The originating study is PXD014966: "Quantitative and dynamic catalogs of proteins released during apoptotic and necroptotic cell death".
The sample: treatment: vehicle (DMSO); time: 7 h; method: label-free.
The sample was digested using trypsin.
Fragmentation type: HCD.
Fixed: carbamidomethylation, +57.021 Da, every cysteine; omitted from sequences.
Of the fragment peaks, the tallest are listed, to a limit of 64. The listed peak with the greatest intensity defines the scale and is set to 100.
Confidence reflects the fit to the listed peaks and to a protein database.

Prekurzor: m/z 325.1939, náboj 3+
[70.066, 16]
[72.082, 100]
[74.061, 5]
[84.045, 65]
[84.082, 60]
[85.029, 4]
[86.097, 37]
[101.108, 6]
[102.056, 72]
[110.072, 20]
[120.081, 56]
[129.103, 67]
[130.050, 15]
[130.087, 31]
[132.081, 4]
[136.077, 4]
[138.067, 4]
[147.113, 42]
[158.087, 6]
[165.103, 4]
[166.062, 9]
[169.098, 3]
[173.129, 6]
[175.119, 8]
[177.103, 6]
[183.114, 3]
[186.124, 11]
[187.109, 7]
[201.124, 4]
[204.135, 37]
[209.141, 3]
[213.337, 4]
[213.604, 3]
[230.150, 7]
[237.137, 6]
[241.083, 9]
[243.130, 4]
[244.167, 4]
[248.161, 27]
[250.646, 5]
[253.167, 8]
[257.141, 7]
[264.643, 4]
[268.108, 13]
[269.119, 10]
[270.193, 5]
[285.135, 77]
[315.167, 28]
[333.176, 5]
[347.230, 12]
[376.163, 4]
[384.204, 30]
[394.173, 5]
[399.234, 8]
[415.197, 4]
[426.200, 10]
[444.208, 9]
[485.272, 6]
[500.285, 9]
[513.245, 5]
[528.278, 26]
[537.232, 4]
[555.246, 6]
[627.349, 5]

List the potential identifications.
LREEVVTK
Probability: 99%

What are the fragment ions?
72.082 is imm(V), 102.056 is imm(E), 129.103 is y1-18, 84.045 is imm(E-18), 84.082 is imm(K-17), 147.113 is y1, 86.097 is imm(L/I), 130.087 is y1-17, 248.161 is y2, 528.278 is b4, 347.230 is y3, 500.285 is a4, 253.167 is b2-17, 399.234 is b3, 230.150 is y2-18, 101.108 is imm(K), 270.193 is b2, 74.061 is y1(2+), 627.349 is b5, 415.197 is int(REE), 264.643 is b4(2+)

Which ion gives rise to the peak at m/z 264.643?
The signal at m/z 264.643 is annotated b4(2+): the first 4 residues (LREE), charge 2+.

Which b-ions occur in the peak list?
b2, b3, b4 and b5.

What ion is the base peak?
For m/z 72.082, the assignment is imm(V): the immonium ion of valine.

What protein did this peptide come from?
Ras GTPase-activating-like protein IQGAP2 (IQGAP2, Q13576), residues 807 to 814.